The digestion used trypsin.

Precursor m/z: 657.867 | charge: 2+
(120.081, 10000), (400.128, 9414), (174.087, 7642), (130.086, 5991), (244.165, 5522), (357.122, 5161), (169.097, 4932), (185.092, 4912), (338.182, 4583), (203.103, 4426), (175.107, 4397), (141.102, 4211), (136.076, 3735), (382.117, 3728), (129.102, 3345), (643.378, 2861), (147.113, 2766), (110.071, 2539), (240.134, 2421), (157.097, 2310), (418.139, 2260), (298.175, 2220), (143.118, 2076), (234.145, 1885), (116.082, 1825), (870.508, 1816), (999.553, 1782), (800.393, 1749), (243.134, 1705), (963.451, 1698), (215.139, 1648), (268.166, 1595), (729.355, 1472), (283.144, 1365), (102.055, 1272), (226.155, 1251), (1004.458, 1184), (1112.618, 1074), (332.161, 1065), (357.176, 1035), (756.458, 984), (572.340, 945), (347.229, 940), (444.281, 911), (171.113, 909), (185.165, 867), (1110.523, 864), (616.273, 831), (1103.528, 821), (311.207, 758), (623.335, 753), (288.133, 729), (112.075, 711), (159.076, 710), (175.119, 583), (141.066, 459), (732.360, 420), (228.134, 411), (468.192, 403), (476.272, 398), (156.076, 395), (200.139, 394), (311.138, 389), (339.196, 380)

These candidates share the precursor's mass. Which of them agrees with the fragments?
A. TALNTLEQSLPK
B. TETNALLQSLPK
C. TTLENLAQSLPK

C
The b and y ion matches total 4 for A, 4 for B and 9 for C.

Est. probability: 99%
Identified fragments: 102.06 [imm(E)], 129.10 [y1-H2O], 130.09 [y1-NH3], 147.11 [y1], 175.11 [a2], 185.09 [b2-H2O], 203.10 [b2], 226.16 [y2-H2O], 244.17 [y2], 298.18 [b3-H2O], 357.18 [int LEN], 444.28 [y4], 572.34 [y5], 643.38 [y6], 756.46 [y7], 870.51 [y8], 999.55 [y9]
Further peaks fit a co-eluting peptide: TTFYALYDYR, 2+, precursor 656.81. Ions: 175.12 [y1], 338.18 [y2], 616.27 [y4], 729.36 [y5], 800.39 [y6], 963.45 [y7], 1110.52 [y8]